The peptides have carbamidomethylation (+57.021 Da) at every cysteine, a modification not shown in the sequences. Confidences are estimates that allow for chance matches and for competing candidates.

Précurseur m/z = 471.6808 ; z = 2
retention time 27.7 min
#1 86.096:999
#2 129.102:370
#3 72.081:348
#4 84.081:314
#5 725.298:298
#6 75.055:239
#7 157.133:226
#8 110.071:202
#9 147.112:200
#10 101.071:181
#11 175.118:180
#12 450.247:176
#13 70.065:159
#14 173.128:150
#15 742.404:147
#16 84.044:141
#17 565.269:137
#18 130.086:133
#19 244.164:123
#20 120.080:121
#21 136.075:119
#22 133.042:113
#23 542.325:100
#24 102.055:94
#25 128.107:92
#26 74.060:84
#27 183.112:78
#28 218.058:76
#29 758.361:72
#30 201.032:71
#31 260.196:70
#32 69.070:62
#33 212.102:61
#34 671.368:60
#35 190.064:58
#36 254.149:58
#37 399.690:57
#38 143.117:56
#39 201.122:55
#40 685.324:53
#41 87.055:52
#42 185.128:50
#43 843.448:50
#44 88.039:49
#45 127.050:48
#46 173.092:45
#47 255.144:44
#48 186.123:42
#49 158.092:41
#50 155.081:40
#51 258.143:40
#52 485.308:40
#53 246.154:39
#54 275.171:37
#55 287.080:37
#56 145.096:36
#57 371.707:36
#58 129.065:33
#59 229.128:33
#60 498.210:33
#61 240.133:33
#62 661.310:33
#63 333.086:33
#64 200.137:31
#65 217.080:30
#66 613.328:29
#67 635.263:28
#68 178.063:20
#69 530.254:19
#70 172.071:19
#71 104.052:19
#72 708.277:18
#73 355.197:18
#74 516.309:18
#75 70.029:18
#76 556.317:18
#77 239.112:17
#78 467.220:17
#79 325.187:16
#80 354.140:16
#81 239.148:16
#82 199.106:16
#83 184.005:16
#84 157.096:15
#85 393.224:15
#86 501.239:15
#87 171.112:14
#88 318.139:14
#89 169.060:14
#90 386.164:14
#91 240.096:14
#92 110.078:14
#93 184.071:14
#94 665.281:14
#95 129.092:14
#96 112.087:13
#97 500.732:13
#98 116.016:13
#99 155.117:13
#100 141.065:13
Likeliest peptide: GCCDGFAR - 99%
Mods: only the fixed ones | Chemical formula: C36H55N13O13S2 | Error: -1.4 ppm | Bond coverage: 6 of 7 | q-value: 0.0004 | Protein match: Tetraspanin (MEDL_59649, A0A8S3UZA6) | Location: 2-9 | Residues whose order the peaks leave open: G1-C2
Peak identities: imm(D) at 88.039; imm(R-NH3) at 112.087; imm(F) at 120.080; imm(C(cam)) at 133.042; y1-NH3 at 158.092; y1 at 175.118; a2 at 190.064; b2 at 218.058; y2-NH3 at 229.128; y2 at 246.154; y3 at 393.224; y4 at 450.247; y5 at 565.269; y6-NH3 at 708.277; y6 at 725.298

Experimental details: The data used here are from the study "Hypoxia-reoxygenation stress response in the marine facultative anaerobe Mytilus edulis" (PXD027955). Organism: Mytilus edulis. The protease here was trypsin. Acquisition was done on Q Exactive.